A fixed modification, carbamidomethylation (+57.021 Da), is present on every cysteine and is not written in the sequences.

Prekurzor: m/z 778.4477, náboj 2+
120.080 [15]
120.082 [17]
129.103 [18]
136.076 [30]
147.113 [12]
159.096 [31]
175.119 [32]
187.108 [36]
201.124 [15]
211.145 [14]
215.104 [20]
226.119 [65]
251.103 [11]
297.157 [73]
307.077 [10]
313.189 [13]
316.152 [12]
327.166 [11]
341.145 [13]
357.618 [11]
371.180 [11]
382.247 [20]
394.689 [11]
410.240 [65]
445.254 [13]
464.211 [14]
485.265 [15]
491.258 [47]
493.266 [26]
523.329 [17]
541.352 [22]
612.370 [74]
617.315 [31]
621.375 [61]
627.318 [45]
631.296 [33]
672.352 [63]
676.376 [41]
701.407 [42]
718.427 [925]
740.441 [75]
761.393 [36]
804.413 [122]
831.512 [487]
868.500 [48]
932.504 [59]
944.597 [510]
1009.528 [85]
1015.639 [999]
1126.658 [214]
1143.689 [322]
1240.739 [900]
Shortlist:
1. DVTPQALLPLFSVR 99%
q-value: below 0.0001; Protein: molybdopterin adenylyltransferase (BN1205_014305, A0A0F7UNE7); Order not shown by the fragments: D1-V2, L10-V13
Annotation: {"y_9": 1015.639, "y_6": 718.427, "y_11": 1240.739, "y_8": 944.597, "y_7": 831.512, "y_10": 1143.689, "y_10-NH3": 1126.658, "y_11-NH3++": 612.370, "internal PQA": 297.157, "internal PQAL": 410.240, "internal PQ": 226.119, "y_5": 621.375, "y_4-NH3": 491.258, "y_6-NH3": 701.407, "a_2": 187.108, "y_1": 175.119, "b_2": 215.104, "internal PQALL": 523.329, "internal VT": 201.124, "immonium F": 120.080, "internal LP": 211.145, "internal QAL": 313.189, "b_3": 316.152, "internal TPQ": 327.166}

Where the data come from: Species listed for the study: Homo sapiens and Toxoplasma gondii RH. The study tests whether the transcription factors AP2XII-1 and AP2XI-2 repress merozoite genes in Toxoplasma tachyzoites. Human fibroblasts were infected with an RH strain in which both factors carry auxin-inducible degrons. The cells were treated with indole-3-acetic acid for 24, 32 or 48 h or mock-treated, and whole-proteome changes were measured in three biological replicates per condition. Digest: trypsin. Run on Q Exactive HF.